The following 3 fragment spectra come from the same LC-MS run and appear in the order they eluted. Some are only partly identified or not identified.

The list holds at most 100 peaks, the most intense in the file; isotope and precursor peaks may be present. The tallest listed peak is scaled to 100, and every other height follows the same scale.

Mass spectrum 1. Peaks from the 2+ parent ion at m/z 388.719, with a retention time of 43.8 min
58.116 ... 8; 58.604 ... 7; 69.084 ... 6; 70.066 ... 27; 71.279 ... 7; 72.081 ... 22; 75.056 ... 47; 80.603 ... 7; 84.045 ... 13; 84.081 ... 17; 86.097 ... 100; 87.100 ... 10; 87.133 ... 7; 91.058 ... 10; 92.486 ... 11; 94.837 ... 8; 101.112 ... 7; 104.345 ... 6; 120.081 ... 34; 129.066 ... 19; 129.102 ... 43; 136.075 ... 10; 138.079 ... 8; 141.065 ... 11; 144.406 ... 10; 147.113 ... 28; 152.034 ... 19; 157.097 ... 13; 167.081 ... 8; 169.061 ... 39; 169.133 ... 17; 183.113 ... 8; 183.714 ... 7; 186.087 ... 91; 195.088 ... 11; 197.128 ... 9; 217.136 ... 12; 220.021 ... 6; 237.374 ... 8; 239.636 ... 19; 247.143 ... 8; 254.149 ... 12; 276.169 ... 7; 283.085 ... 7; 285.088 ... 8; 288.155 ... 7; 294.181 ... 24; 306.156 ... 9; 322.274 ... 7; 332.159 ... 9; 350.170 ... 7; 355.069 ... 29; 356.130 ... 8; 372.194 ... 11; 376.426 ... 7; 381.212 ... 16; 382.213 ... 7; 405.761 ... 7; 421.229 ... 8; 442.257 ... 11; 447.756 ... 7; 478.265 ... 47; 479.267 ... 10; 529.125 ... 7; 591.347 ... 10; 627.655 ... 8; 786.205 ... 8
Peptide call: GQLPSFK, high, 85%
Matched intensity: 52%; Cleavages seen: 5 of 6; Protein: Glutathione S-transferase rho (LOC115578778, A0A671U177); Neutral mass: 775.423 Da
Fragment annotation:
147.113 y_1
294.181 y_2
381.212 y_3
478.265 y_4
239.636 y_4++
591.347 y_5
186.087 b_2
129.102 y_1-H2O
276.169 y_2-H2O
169.061 b_2-NH3
332.159 internal PSF
70.066 immonium P
84.045 immonium Q-NH3
84.081 immonium K-NH3
86.097 immonium L/I
120.081 immonium F
87.100 immonium L/I iso1
382.213 y_3 iso1
479.267 y_4 iso1

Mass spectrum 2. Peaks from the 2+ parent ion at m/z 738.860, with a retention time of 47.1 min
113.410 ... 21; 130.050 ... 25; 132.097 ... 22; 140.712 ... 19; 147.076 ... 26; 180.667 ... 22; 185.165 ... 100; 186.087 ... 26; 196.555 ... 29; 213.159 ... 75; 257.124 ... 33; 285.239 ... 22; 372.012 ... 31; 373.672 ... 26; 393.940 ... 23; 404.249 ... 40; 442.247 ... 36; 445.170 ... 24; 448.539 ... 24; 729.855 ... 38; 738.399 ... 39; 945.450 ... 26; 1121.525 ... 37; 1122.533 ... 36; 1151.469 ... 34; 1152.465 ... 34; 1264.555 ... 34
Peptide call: unknown
Neutral mass: 1475.705 Da

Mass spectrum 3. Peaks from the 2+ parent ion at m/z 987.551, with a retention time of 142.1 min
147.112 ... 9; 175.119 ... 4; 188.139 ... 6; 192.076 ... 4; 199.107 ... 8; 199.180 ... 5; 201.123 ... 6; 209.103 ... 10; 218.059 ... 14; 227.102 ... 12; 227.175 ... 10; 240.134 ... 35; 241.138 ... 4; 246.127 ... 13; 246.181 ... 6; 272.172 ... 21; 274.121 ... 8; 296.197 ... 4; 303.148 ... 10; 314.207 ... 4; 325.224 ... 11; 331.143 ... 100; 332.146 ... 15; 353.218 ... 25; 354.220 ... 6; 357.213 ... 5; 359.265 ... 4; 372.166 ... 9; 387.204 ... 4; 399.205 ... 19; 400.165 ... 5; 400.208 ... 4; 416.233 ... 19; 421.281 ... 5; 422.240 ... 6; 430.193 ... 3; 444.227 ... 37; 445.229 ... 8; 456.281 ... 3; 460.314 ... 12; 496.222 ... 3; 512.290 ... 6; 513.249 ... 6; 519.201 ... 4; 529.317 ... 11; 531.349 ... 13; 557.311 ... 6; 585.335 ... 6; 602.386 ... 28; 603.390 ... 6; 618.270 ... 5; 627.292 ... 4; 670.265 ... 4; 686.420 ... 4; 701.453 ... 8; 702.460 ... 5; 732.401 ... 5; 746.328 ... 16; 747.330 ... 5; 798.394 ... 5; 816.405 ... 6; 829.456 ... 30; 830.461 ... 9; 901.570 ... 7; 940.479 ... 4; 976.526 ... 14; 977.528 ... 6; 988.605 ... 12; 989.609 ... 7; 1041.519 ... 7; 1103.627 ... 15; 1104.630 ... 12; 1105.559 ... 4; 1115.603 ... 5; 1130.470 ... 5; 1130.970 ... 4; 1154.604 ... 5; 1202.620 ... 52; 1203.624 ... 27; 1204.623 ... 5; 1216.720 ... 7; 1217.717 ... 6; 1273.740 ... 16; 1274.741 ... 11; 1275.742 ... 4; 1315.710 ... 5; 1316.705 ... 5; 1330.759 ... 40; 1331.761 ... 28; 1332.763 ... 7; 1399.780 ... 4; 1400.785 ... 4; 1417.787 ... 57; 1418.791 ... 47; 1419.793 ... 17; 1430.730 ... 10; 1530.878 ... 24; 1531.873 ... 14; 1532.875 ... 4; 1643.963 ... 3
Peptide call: IGC[+57.0215]LLSGGLDSSLVAATLVK, very high, 99%
Matched intensity: 58%; Cleavages seen: 15 of 19; Protein: Asparagine synthetase [glutamine-hydrolyzing] (ASNS, A0A671WEI7); Neutral mass: 1973.087 Da
Fragment annotation:
147.112 y_1
246.181 y_2
359.265 y_3
460.314 y_4
531.349 y_5
602.386 y_6
701.453 y_7
901.570 y_9
1103.627 y_11
1216.720 y_12
1273.740 y_13
1330.759 y_14
1417.787 y_15
1530.878 y_16
1643.963 y_17
331.143 b_3
444.227 b_4
557.311 b_5
1399.780 y_15-H2O
303.148 a_3
416.233 a_4
529.317 a_5
199.180 internal LL-CO
201.123 internal LS
218.059 internal GC[+57.0215]
227.175 internal LL
246.127 internal C[+57.0215]L-CO
274.121 internal C[+57.0215]L
296.197 internal LLS-H2O
314.207 internal LLS
357.213 internal AATL
387.204 internal C[+57.0215]LL
332.146 b_3 iso1
445.229 b_4 iso1
603.390 y_6 iso1
702.460 y_7 iso1
1104.630 y_11 iso1
1217.717 y_12 iso1
1274.741 y_13 iso1
1275.742 y_13 iso2
1331.761 y_14 iso1
1332.763 y_14 iso2
1400.785 y_15-H2O iso1
1418.791 y_15 iso1
1419.793 y_15 iso2
1531.873 y_16 iso1
1532.875 y_16 iso2

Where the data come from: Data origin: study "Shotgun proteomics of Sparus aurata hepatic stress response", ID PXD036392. The sample was taken from Sparus aurata. Recorded for this sample: material: liver; trial: net handling; time: 45 days. The digest was prepared with trypsin. Analysis was carried out on Q Exactive.